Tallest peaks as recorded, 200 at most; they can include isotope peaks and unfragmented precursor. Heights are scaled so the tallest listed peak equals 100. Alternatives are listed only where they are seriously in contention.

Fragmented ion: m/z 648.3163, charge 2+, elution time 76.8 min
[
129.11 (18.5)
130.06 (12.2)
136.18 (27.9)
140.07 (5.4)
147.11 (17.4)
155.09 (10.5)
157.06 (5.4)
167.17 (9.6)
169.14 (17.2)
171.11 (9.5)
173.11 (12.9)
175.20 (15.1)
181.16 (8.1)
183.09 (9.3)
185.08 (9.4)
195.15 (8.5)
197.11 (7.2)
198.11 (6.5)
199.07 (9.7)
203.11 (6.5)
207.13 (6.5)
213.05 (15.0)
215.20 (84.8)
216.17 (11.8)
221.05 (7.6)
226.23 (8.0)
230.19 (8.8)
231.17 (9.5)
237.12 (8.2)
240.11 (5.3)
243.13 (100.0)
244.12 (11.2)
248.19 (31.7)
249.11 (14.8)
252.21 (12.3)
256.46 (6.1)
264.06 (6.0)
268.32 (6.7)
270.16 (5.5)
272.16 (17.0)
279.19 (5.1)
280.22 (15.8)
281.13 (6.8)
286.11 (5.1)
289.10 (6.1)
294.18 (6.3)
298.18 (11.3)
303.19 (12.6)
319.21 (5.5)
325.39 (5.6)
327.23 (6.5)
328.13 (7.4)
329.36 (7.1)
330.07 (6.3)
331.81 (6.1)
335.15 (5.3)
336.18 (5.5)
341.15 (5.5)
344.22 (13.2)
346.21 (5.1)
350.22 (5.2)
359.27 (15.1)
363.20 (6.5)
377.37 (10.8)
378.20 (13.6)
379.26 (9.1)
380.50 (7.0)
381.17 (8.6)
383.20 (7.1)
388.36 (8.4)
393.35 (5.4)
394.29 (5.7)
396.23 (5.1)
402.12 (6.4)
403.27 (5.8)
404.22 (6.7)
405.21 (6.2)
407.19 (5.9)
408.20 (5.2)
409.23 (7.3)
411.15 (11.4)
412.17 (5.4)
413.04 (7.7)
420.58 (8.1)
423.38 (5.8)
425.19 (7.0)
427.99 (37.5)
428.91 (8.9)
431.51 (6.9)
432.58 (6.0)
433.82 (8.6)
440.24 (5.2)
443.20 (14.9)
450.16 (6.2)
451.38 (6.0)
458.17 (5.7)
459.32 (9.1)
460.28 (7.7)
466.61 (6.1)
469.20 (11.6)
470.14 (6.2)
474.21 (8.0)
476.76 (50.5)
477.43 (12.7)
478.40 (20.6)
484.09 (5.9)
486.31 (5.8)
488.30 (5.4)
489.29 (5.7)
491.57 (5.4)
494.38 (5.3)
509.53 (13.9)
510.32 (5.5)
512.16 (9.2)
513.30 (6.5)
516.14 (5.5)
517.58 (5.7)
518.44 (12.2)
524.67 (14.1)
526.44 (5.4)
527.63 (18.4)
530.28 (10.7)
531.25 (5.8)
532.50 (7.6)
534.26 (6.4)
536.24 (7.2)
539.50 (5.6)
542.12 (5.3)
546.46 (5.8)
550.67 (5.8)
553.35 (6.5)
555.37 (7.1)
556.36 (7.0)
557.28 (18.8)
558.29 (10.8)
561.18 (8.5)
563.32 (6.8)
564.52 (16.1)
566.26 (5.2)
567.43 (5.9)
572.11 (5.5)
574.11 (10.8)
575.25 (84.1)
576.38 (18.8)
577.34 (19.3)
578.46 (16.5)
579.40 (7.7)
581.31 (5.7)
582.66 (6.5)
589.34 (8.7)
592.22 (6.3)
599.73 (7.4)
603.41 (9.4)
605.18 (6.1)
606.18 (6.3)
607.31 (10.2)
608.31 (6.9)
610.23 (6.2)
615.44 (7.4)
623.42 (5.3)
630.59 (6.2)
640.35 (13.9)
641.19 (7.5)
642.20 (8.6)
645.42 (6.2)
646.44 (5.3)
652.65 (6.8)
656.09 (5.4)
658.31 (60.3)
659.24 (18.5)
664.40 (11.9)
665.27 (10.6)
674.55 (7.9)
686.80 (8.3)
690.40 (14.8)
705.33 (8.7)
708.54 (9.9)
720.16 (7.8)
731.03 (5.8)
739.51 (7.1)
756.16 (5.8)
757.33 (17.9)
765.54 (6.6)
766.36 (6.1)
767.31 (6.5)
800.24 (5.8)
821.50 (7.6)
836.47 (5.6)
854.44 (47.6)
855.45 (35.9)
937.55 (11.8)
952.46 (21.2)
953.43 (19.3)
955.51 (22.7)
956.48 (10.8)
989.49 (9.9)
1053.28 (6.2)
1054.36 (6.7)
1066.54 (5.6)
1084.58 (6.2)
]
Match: IETPVT[Phospho]PTETK
Match probability: 98%
Chemical formula: C53H91N12O23P | Explained intensity: 35% | Protein: Coronin-like protein (CRN1, Q06440) | Protein's organism: Saccharomyces cerevisiae
Peak labels: y1 +K 147.11 | y2 +T 248.19 | y3 +E 377.37 | y5 +PT 575.25 | y7 +VT[Phospho] 855.45 | y8 +P 952.46 | y8^2+ 476.76 | b2 +IE 243.13 | b3 +T 344.22 | y1-H2O 129.11 | y2-H2O 230.19 | y2-NH3 231.17 | y5-H2O 557.28 | y6-H3PO4 658.31 | y7-H3PO4 757.33 | y8-H3PO4 854.44 | y9-H3PO4 955.51 | y10-H3PO4 1084.58 | b6-H3PO4 623.42 | b8-H3PO4 821.50 | a2 215.20 | y8-H3PO4^2+ or y7^2+ 427.99 | y4 or y9-H3PO4^2+ 478.40 | y5 M+1 576.38 | y6-H3PO4 M+1 659.24 | y9-H3PO4 M+1 956.48

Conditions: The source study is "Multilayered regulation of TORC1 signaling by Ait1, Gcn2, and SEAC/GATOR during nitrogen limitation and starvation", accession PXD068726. The analysed material came from Saccharomyces cerevisiae. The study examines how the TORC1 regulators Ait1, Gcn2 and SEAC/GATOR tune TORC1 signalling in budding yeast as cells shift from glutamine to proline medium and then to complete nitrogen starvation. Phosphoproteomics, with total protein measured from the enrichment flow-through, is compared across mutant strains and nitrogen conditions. Proteins were subjected to digestion with trypsin. Data were collected on Orbitrap Fusion Lumos. MS2 resolution: low (0.5 m/z tolerance).